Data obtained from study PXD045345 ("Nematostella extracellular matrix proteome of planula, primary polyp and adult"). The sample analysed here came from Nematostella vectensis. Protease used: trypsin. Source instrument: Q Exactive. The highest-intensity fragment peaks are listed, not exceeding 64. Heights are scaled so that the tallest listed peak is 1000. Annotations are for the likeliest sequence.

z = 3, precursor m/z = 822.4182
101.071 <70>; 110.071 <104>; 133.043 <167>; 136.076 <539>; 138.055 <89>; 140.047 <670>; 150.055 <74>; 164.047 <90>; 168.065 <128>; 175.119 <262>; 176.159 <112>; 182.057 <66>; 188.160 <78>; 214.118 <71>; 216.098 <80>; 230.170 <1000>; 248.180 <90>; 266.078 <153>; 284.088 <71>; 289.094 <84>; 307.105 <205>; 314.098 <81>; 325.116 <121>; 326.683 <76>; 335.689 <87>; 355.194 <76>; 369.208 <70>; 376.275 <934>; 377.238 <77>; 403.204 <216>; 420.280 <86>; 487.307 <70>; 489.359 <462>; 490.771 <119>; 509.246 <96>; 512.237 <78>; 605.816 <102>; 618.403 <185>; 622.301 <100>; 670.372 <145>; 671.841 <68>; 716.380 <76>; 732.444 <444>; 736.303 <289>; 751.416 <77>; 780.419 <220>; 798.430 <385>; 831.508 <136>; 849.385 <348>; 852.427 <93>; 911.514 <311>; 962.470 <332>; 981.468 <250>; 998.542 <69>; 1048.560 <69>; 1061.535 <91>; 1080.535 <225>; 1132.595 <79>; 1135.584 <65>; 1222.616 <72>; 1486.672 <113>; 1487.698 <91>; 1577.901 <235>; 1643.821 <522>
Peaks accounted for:
133.043 → imm C(cam)
136.076 → imm Y
230.170 → whole tag
314.098 → b3-18
376.275 → y1
489.359 → y2
618.403 → y3
622.301 → b8^2+
732.444 → y4
751.416 → internal TYK[TMT6plex]E
831.508 → y5
852.427 → b5
981.468 → b6
1048.560 → y7
1080.535 → b7
1135.584 → y8
1222.616 → y9
Candidate: DDTYK[TMT6plex]EVYSSGC[Carbamidomethyl]VNELK[TMT6plex]
Reliability: firm, 99%
Modifications: a TMT 6/10/11-plex tag on K5, carbamidomethylation on C12 and a TMT 6/10/11-plex tag on K17; Elemental formula: C101[13C]8H171N23[15N]2O37S; Mass error: +5.3 ppm; Explained intensity: 41%; Bond coverage: 11 of 16; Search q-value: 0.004; Protein: Tetraspanin (NEMVEDRAFT_v1g171463, A7SK25); Protein positions: 191-207; Organism: Nematostella vectensis; Measured neutral mass: 2464.233 Da; Stretches of unproven order: D1-K5, G11-C12